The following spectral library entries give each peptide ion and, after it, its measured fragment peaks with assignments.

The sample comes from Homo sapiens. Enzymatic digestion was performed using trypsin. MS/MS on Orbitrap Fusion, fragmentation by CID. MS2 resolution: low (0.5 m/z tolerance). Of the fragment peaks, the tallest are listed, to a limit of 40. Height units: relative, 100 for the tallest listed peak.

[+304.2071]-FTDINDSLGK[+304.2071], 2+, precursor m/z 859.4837
451.31[33] [y1]
452.31[22] [b1]
508.42[42] [y2]
668.42[87] [b3]
708.49[96] [y4]
709.45[21] [y4 iso1]
781.63[35] [b4]
797.57[23]
809.44[20]
818.21[26]
824.03[28]
826.07[18]
832.91[34]
841.60[20]
843.73[48]
844.72[18]
850.49[67] [parent-H2O 2+]
851.16[39]
876.17[22]
895.54[19] [b5]
921.52[18]
936.94[32]
937.54[40] [y6]
966.77[49]
995.86[22]
1010.56[100] [b6]
1011.54[23] [b6 iso1]
1050.70[60] [y7]
1051.70[18] [y7 iso1]
1165.69[20] [y8]
1210.73[45] [b8]
1266.80[32] [y9]
1267.77[26] [b9]
1488.88[18]
1558.89[57]
1559.89[36]
1561.93[75]
1562.88[40]
1563.93[72]
1564.89[34]
Estimated confidence: high, 99%

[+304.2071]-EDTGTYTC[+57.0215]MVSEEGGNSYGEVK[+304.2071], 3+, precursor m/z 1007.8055
451.33[91] [y1]
550.41[49] [y2]
608.00[23] [y9 2+]
679.41[18] [y3]
682.61[21]
732.11[47]
736.45[87] [y4]
737.45[21] [y4 iso1]
780.53[17] [y12 2+]
797.56[18]
880.54[21]
881.18[40]
895.51[17] [y14 2+ or b13-H2O 2+]
899.53[43] [y5]
900.56[20] [y5 iso1]
971.49[31] [b6]
986.56[29] [y6]
990.06[21]
996.05[52]
1053.20[23] [b17-H2O 2+]
1062.15[100] [b17 2+]
1072.54[23] [b7]
1109.49[21]
1133.22[58]
1134.54[45] [b18-H2O 2+]
1135.61[21]
1211.41[25]
1214.63[22] [y9]
1215.63[18] [y9 iso1]
1227.69[30] [b20-H2O 2+]
1228.59[21]
1236.69[26] [b20 2+]
1237.62[20]
1277.34[43] [b21-H2O 2+]
1278.23[19]
1286.37[62] [b21 2+]
1462.65[99] [b10]
1463.68[60] [b10 iso1]
1464.69[21]
1807.80[17] [b13]
Estimated confidence: high, 99%